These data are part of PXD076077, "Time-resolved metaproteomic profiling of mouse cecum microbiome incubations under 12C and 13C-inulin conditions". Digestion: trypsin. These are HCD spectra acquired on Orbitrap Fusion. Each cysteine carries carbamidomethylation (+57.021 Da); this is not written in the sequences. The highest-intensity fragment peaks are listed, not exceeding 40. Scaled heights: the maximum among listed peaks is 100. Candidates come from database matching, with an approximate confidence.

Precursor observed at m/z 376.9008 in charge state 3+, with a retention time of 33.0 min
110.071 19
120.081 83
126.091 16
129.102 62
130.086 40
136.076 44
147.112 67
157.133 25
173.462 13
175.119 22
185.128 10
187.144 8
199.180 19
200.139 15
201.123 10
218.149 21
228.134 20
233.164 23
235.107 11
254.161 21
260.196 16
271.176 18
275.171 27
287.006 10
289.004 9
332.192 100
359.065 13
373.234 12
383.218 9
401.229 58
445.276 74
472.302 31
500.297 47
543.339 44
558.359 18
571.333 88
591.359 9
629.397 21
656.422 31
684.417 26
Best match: RPFVAILGGAK
ID confidence: 99%
Mods: none; Chemical formula: C53H89N15O12; Calculated monoisotopic mass: 1127.6815 Da; Precursor mass error: -0.8 ppm; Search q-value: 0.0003; Order not fixed by the main ion series: R1-P2
Peak identities:
147.112  y1
218.149  y2
275.171  y3
332.192  y4
445.276  y5
558.359  y6
629.397  y7
254.161  b2
401.229  b3
500.297  b4
571.333  b5
684.417  b6
129.102  y1-H2O
130.086  y1-NH3
200.139  y2-H2O
201.123  y2-NH3
383.218  b3-H2O
373.234  a3
472.302  a4
543.339  a5
656.422  a6
157.133  internal AI-CO
185.128  internal AI
228.134  internal LGG
120.081  imm(F)